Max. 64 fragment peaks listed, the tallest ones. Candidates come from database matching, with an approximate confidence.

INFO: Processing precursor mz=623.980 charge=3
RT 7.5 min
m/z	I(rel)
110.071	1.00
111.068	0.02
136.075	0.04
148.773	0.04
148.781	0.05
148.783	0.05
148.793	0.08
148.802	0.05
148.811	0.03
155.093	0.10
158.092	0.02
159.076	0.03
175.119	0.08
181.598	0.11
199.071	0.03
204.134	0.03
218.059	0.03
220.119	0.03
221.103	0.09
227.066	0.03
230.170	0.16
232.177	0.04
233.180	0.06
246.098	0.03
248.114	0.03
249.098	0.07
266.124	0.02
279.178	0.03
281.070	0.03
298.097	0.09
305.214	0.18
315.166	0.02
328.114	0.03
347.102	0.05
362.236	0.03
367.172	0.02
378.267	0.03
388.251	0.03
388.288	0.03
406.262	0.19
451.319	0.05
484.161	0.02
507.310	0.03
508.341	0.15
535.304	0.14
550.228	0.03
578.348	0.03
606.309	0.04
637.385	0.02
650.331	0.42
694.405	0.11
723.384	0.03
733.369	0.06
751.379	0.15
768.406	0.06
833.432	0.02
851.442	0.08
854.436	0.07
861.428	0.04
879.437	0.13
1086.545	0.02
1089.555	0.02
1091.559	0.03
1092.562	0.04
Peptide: (tmtpro)-TEDTQHC(cam)GEGK(tmtpro) - near certain, 99%
Chemical formula: C64[13C]14H126N18[15N]4O28S | Matched intensity: 63% | Backbone bonds with an ion: 10 of 10 | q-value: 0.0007 | Taxon: Mus musculus | Neutral mass: 1868.918 Da | Residues whose order the peaks leave open: none
What each peak is:
ion	m/z
Imm-H	110.071
int C(cam)G	218.059
int QH	266.124
int HC(cam)	298.097
whole tag	305.214
int C(cam)GE	347.102
int TQH	367.172
a1+	378.267
b1+	406.262
y1+	451.319
int HC(cam)GE	484.161
a2+	507.310
y2+	508.341
b2+	535.304
y3+	637.385
b3+	650.331
y4+	694.405
a4+	723.384
b4-H2O+	733.369
b4+	751.379
a5+	851.442
y5+	854.436
b5-H2O+	861.428
b5+	879.437

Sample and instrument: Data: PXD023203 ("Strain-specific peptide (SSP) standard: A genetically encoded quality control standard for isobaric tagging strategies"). The origin of the sample is Mus musculus. The sample: material: liver; mixed channels: liver from 8 mouse strains (129S1/SvImJ, A/J, C57BL/6J, CAST/EiJ, NOD/ShiLtJ, NZO/HlLtJ, PWK/PhJ, WSB/EiJ). Proteins were proteolysed with trypsin. Instrument: Orbitrap Eclipse; fragmentation: HCD.